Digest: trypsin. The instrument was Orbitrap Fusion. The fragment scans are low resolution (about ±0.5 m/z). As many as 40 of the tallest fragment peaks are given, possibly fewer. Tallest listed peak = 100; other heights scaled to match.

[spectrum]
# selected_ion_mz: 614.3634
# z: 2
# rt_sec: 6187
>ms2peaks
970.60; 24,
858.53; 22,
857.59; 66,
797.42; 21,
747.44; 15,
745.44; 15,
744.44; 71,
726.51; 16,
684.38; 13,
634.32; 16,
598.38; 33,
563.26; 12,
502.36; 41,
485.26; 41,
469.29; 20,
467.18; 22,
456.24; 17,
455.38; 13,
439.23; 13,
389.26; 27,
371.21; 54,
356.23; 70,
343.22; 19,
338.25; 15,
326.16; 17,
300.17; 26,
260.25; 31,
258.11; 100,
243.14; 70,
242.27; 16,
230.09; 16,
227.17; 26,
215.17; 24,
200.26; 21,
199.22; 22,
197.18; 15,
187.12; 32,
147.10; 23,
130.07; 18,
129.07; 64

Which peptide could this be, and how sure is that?
  AGELLEILELK	99%

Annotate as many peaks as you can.
b2 129.07
y1 147.10
a3 230.09
y2-H2O 242.27
y2-NH3 243.14
b3 258.11
y2 260.25
a4 343.22
b4 371.21
y3 389.26
y4 502.36
y5-NH3 598.38
b7 or y6-H2O 726.51
y6 744.44
y6 M+1 745.44
y7 857.59
y7 M+1 858.53
y8 970.60

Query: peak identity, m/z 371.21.
The peak at m/z 371.21 comes from b4, that is, the first 4 residues (AGEL), charge 1+.

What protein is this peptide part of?
2,5-dioxovalerate dehydrogenase (MSMEG_6134, A0R5B7), residues 441 to 451; number of other genes with the same peptide: 1.

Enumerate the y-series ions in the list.
y1, y2, y3, y4, y6, y7 and y8.

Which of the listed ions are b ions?
b2, b3 and b4.